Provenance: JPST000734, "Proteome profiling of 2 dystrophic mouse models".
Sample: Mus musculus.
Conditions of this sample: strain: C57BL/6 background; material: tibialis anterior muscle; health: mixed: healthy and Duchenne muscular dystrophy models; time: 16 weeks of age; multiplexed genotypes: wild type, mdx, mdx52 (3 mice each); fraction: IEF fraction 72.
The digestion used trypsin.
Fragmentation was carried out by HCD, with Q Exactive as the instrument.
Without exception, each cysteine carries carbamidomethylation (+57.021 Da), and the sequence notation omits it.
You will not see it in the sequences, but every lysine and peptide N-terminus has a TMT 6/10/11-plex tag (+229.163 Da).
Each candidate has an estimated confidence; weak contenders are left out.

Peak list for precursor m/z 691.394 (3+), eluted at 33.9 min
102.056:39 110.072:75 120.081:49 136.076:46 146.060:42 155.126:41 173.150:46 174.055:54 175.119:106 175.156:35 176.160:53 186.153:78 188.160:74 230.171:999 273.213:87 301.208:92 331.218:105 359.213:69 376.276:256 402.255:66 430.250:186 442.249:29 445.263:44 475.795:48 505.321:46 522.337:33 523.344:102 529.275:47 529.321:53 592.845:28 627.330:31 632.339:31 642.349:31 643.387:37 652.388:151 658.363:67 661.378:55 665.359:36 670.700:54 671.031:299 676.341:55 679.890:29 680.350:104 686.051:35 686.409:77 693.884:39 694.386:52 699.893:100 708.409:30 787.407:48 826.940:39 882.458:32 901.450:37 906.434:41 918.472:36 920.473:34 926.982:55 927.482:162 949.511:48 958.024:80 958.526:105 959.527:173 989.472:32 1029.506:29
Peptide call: AEVEENQKYFK, very high, 99%
PTMs: only the fixed ones | Elemental formula: C86[13C]12H153N18[15N]3O27 | Calculated monoisotopic mass: 2071.1558 Da | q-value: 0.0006 | From protein: UDP-glucose:glycoprotein glucosyltransferase 1 (Uggt1, Q6P5E4) | Location: 371-381 | Protein's organism: Mus musculus | Neutral mass: 2071.160 Da
Peaks accounted for: cleaved tag 230.171, y(1) 376.276, b(2) 430.250, y(2) 523.344, b(1) 301.208, a(1) 273.213, y(3) 686.409, b(4) 658.363, a(2) 402.255, b(3) 529.321, b(8)(2+) M+1 694.386, F immonium 120.081, b(5) 787.407, Y immonium 136.076, E immonium 102.056, b(8)(2+) 693.884, b(6) 901.450, y(6)(2+) 643.387, y(4)(2+) 522.337, b(7) 1029.506